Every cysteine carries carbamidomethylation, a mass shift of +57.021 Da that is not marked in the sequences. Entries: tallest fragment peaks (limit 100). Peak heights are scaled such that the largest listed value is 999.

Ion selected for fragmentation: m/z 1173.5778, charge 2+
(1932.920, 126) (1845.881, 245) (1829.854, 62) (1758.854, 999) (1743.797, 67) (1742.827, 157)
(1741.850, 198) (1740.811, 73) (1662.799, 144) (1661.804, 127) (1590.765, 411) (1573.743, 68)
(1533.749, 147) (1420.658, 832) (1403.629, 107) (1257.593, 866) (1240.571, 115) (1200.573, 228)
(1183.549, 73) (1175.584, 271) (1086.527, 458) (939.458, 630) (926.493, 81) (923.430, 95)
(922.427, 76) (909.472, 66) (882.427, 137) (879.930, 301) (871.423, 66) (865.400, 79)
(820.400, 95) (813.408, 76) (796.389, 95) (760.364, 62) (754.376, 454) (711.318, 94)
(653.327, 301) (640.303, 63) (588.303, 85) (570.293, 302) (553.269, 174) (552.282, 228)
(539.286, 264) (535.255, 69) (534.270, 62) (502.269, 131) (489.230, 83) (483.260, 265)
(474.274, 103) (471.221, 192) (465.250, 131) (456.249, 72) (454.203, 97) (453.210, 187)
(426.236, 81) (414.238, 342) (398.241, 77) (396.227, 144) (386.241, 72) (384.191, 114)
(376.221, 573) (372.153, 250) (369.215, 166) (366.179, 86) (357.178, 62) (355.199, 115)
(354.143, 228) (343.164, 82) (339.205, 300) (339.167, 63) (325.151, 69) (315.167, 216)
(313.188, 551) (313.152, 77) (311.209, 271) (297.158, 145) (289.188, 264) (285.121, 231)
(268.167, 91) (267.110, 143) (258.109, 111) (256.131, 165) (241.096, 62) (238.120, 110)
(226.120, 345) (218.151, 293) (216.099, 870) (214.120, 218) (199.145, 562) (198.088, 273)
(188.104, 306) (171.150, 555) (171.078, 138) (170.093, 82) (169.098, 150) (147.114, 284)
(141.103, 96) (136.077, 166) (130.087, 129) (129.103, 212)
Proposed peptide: VVNTSSPAGLYGNFGQTNYSAAK (99%)
Modified residues: none | Formula: C103H156N28O35 | Theoretical neutral mass: 2345.1288 Da | Matched intensity: 75% | Bonds covered: 20 of 22 | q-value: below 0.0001 | Protein match: Peroxisomal hydratase-dehydrogenase-epimerase (FOX2, A0A1D8PJ13) | Residues: 145-167 | Stretches of unproven order: G15-Q16
Annotation: y1-H2O (129.103) | y1-NH3 (130.087) | Y immonium (136.077) | internal PA-CO (141.103) | y1 (147.114) | internal PA (169.098) | a2 (171.150) | internal NT-CO (188.104) | internal NT-H2O (198.088) | b2 (199.145) | internal VN (214.120) | internal NT (216.099) | y2 (218.151) | internal PAG (226.120) | internal SPA-H2O (238.120) | internal SPA (256.131) | y3 (289.188) | internal VNT-H2O (297.158) | internal SPAG (313.152) | b3 (313.188) | internal VNT (315.167) | internal PAGL (339.205) | internal SSPA (343.164) | y4 (376.221) | a4 (386.241) | b4-H2O (396.227) | b4 (414.238) | b5-H2O (483.260) | internal PAGLY (502.269) | y5 (539.286) | b6-H2O (570.293) | b6 (588.303) | y6 (653.327) | y7 (754.376) | b9-NH3 (796.389) | b9 (813.408) | y17-NH3²⁺ (871.423) | y17²⁺ (879.930) | b10-NH3 (909.472) | y9-NH3 (922.427) | b10 (926.493) | y9 (939.458) | y10 (1086.527) | y11-NH3 (1183.549) | y11 (1200.573) | y12-NH3 (1240.571) | y12 (1257.593) | y13-NH3 (1403.629) | y13 (1420.658) | y14 (1533.749) | y15-NH3 (1573.743) | y15 (1590.765) | y16 (1661.804) | y16 13C (1662.799) | y17 (1758.854) | y18 (1845.881) | y19 (1932.920)

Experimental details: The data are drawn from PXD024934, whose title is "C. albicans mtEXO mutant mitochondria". The origin of the sample is Candida albicans. The sample: material: isolated mitochondria; extract: FASP trypsin digest. The proteins had been digested by trypsin. Fragment spectra were generated by HCD and measured on LTQ Orbitrap Elite.